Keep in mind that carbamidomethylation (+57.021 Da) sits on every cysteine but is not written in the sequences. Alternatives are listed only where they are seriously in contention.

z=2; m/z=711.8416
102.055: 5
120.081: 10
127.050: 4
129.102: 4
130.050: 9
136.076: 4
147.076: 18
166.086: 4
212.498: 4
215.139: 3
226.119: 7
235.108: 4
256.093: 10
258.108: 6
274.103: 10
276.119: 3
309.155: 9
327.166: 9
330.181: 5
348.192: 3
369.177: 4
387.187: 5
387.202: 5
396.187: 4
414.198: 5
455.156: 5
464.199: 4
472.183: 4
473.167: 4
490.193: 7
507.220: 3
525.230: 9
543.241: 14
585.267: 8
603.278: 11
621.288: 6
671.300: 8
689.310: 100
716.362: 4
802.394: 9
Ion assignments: 147.08: y1 +Q; 276.12: y2 +E; 464.20: y4 +TS; 689.31: y7 +PGA; 802.39: y8 +I; 274.10: b3 +GSE; 387.19: b4 +I; 621.29: b6 +SF; 130.05: y1-NH3; 258.11: y2-H2O; 671.30: y7-H2O; 127.05: b2-H2O; 256.09: b3-H2O; 369.18: b4-H2O; 603.28: b6-H2O; 716.36: b7-H2O; 226.12: int. PGA; 235.11: int. SF; 327.17: int. PGAT; 330.18: int. ISF-H2O; 348.19: int. ISF; 414.20: int. PGATS; 543.24: int. PGATSE; 102.06: immonium E; 120.08: immonium F
Peptide: GSEISFIPGATSEQ (confidence 99%)
Modified residues: none
Chemical formula: C61H95N15O24
Mass error: +0.8 ppm
Backbone bonds with an ion: 7 of 13
Precursor neutral mass: 1421.669 Da
Termini: one end was not made by the enzyme
Order not shown by the fragments: G1-E3, S5-F6, P8-A10, T11-S12

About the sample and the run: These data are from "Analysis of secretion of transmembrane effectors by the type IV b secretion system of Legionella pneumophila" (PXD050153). The sample analysed here came from Legionella pneumophila. Peptides were generated by digestion with trypsin. Acquisition details: instrument Q Exactive, fragmentation HCD.